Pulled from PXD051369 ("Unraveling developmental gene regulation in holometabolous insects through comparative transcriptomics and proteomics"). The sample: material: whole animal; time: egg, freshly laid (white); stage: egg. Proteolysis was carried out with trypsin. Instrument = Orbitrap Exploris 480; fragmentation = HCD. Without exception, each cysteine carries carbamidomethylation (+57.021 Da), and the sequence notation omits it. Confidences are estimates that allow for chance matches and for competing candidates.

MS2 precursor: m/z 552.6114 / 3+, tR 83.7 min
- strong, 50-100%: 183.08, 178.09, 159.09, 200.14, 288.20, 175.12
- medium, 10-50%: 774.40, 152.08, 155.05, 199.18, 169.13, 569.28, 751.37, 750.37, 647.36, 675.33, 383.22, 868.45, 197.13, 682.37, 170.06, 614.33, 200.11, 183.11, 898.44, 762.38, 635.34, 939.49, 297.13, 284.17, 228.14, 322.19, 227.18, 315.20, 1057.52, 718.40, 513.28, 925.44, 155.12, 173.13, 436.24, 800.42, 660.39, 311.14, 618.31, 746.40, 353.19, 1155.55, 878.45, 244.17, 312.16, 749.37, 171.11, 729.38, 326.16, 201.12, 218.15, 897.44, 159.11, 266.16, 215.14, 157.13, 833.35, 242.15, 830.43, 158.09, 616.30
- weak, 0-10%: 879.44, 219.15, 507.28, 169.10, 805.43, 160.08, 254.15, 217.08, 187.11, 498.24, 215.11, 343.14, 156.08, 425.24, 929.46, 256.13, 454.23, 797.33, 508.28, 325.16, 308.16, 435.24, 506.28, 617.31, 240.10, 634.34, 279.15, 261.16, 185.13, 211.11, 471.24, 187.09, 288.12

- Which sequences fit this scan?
  NLSSVSEAWIADHAR - 0.99

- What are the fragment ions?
  158.09 [y1-NH3]; 159.09 [immonium W]; 175.12 [y1]; 200.14 [a2]; 211.11 [b2-NH3]; 228.14 [b2]; 288.12 [internal-SEA]; 383.22 [y3]; 498.24 [y4]; 569.28 [y5]; 682.37 [y6]; 762.38 [y14-H2O^2+]; 868.45 [y7]; 939.49 [y8]; 1155.55 [y10]

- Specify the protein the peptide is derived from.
  Protein odr-4 homolog (A0A8R2AP65), residues 70 to 84.

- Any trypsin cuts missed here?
  None.